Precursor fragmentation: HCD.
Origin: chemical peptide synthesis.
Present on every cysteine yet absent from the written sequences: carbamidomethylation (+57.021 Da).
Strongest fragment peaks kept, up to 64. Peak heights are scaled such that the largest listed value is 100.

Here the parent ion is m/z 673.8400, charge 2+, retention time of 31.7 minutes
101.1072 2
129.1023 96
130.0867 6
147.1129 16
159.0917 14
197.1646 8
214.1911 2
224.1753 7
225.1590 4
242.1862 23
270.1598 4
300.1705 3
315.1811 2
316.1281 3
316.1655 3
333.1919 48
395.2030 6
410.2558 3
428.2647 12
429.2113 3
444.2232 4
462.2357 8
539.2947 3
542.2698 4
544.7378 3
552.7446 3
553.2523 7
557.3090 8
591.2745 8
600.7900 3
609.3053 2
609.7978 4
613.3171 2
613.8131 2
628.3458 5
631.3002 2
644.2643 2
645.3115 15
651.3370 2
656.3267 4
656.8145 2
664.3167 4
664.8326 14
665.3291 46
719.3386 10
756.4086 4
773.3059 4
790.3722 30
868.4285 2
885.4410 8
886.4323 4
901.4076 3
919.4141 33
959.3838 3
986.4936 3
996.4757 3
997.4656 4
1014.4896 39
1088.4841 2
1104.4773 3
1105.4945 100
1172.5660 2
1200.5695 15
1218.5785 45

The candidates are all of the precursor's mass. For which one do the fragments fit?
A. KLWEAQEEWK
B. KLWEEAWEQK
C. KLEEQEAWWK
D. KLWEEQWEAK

KLWEAQEEWK (A). The counts of b and y ions that match are 20 for A, 12 for B, 11 for C and 12 for D.

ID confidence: 0.99
Peak labels: 101.1072 -> a1; 129.1023 -> y1-H2O; 130.0867 -> y1-NH3; 147.1129 -> y1; 159.0917 -> Imm-W; 214.1911 -> a2; 224.1753 -> b2-H2O; 225.1590 -> b2-NH3; 242.1862 -> b2; 300.1705 -> internal LW; 315.1811 -> y2-H2O; 316.1281 -> internal WE; 316.1655 -> y2-NH3; 333.1919 -> y2; 410.2558 -> b3-H2O; 428.2647 -> b3; 429.2113 -> internal LWE; 444.2232 -> y3-H2O; 462.2357 -> y3; 539.2947 -> b4-H2O; 544.7378 -> y8-NH3++; 553.2523 -> y8++; 557.3090 -> b4; 591.2745 -> y4; 600.7900 -> b9++; 609.7978 -> y9++; 628.3458 -> b5; 664.8326 -> prec-H2O++; 665.3291 -> prec-NH3++; 719.3386 -> y5; 756.4086 -> b6; 790.3722 -> y6; 868.4285 -> b7-NH3; 885.4410 -> b7; 901.4076 -> y7-H2O; 919.4141 -> y7; 986.4936 -> a8; 996.4757 -> b8-H2O; 997.4656 -> b8-NH3; 1014.4896 -> b8; 1105.4945 -> y8; 1200.5695 -> b9; 1218.5785 -> y9